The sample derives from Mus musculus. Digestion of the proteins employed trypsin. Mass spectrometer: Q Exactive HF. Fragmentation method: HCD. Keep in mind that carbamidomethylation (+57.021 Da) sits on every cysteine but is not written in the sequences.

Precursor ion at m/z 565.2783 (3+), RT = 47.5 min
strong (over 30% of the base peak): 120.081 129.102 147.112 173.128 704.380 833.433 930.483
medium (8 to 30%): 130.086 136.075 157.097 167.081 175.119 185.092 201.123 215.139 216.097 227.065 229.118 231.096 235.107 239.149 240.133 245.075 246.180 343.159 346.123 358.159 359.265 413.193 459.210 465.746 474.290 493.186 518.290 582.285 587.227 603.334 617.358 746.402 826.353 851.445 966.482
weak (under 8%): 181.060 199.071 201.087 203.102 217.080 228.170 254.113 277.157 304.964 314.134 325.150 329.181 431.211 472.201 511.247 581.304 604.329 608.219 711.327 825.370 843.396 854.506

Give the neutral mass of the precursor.
1692.813 Da, obtained as 3 × (m/z − 1.00728).

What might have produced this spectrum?
1) QKPSSAEDFTEDIVK (0.99)

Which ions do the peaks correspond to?
147.11,y1
246.18,y2
359.27,y3
474.29,y4
603.33,y5
704.38,y6
851.45,y7
966.48,y8
129.10,y1-H2O
130.09,y1-NH3
228.17,y2-H2O
833.43,y7-H2O
239.15,b2-H2O
240.13,b2-NH3
120.08,b2-H2O²⁺
511.25,b5-NH3
581.30,b6-H2O
582.29,b6-NH3
711.33,b7-NH3
825.37,b8-H2O
826.35,b8-NH3
413.19,b8-H2O²⁺
157.10,int(PS-CO)
167.08,int(PS-H2O)
185.09,int(PS)
201.09,int(AE)
201.12,int(DI-CO)
203.10,int(TE-CO)
217.08,int(ED-CO)
227.07,int(ED-H2O)
229.12,int(DI)
231.10,int(TE)
245.08,int(ED)
343.16,int(PSSA)
346.12,int(TED)
358.16,int(EDI)
459.21,int(TEDI)
472.20,int(PSSAE)
587.23,int(PSSAED)